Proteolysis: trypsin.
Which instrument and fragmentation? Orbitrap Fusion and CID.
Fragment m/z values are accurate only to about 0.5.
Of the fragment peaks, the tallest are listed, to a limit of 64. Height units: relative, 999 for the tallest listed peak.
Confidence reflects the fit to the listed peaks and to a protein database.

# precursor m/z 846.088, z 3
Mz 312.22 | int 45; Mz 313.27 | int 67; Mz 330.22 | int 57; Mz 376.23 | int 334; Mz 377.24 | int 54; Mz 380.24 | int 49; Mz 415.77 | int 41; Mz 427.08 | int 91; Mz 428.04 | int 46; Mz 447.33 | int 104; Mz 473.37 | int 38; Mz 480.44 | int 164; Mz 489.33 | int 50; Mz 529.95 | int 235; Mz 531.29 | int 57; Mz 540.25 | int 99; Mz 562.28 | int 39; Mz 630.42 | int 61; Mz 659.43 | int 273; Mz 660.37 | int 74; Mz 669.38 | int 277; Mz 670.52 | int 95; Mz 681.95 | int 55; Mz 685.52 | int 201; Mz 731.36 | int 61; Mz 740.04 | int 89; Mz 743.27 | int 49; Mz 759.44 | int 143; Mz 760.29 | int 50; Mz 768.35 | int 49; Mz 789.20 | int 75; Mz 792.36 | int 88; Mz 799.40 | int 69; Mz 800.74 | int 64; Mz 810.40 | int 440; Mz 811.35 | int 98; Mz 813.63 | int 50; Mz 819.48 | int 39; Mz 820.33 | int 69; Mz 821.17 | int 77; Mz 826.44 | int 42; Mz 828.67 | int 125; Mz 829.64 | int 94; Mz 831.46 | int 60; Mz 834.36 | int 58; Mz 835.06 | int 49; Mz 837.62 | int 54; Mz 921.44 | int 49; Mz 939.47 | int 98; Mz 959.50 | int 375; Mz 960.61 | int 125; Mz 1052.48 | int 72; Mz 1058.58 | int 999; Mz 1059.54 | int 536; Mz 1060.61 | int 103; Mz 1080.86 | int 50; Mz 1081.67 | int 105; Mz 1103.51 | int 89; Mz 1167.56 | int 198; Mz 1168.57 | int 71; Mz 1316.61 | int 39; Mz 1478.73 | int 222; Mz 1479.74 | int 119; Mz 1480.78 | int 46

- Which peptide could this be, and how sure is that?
  [+229.1629]-GPFVEAEVPDVDLEC[+47.9847]PDAK[+229.1629], strong

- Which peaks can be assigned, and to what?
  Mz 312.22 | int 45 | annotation unassigned; Mz 313.27 | int 67 | annotation unassigned; Mz 330.22 | int 57 | annotation y4++; Mz 376.23 | int 334 | annotation y1+; Mz 377.24 | int 54 | annotation y1+ isotope; Mz 380.24 | int 49 | annotation unassigned; Mz 415.77 | int 41 | annotation unassigned; Mz 427.08 | int 91 | annotation unassigned; Mz 428.04 | int 46 | annotation unassigned; Mz 447.33 | int 104 | annotation y2+; Mz 473.37 | int 38 | annotation unassigned; Mz 480.44 | int 164 | annotation b7++; Mz 489.33 | int 50 | annotation unassigned; Mz 529.95 | int 235 | annotation b8++; Mz 531.29 | int 57 | annotation b3+; Mz 540.25 | int 99 | annotation unassigned; Mz 562.28 | int 39 | annotation y3+; Mz 630.42 | int 61 | annotation b4+; Mz 659.43 | int 273 | annotation y4+; Mz 660.37 | int 74 | annotation y4+ isotope; Mz 669.38 | int 277 | annotation unassigned; Mz 670.52 | int 95 | annotation unassigned; Mz 681.95 | int 55 | annotation unassigned; Mz 685.52 | int 201 | annotation b11++; Mz 731.36 | int 61 | annotation unassigned; Mz 740.04 | int 89 | annotation y11++; Mz 743.27 | int 49 | annotation unassigned; Mz 759.44 | int 143 | annotation b5+; Mz 760.29 | int 50 | annotation b5+ isotope; Mz 768.35 | int 49 | annotation unassigned; Mz 789.20 | int 75 | annotation unassigned; Mz 792.36 | int 88 | annotation y5-H2O+; Mz 799.40 | int 69 | annotation b13++; Mz 800.74 | int 64 | annotation unassigned; Mz 810.40 | int 440 | annotation y5+; Mz 811.35 | int 98 | annotation y5+ isotope; Mz 813.63 | int 50 | annotation unassigned; Mz 819.48 | int 39 | annotation unassigned; Mz 820.33 | int 69 | annotation unassigned; Mz 821.17 | int 77 | annotation unassigned; Mz 826.44 | int 42 | annotation unassigned; Mz 828.67 | int 125 | annotation unassigned; Mz 829.64 | int 94 | annotation unassigned; Mz 831.46 | int 60 | annotation unassigned; Mz 834.36 | int 58 | annotation unassigned; Mz 835.06 | int 49 | annotation unassigned; Mz 837.62 | int 54 | annotation unassigned; Mz 921.44 | int 49 | annotation y6-H2O+; Mz 939.47 | int 98 | annotation y6+; Mz 959.50 | int 375 | annotation b7+; Mz 960.61 | int 125 | annotation b7+ isotope; Mz 1052.48 | int 72 | annotation y7+; Mz 1058.58 | int 999 | annotation b8+; Mz 1059.54 | int 536 | annotation b8+ isotope; Mz 1060.61 | int 103 | annotation unassigned; Mz 1080.86 | int 50 | annotation unassigned; Mz 1081.67 | int 105 | annotation unassigned; Mz 1103.51 | int 89 | annotation unassigned; Mz 1167.56 | int 198 | annotation y8+; Mz 1168.57 | int 71 | annotation y8+ isotope; Mz 1316.61 | int 39 | annotation unassigned; Mz 1478.73 | int 222 | annotation y11+; Mz 1479.74 | int 119 | annotation y11+ isotope; Mz 1480.78 | int 46 | annotation unassigned

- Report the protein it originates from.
  Neuroblast differentiation-associated protein AHNAK (AHNAK, Q09666), residues 1819 to 1837.

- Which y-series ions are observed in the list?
  y1, y2, y3, y4, y5, y6, y7, y8 and y11.

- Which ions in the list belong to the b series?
  b3, b4, b5, b7, b8, b11 and b13.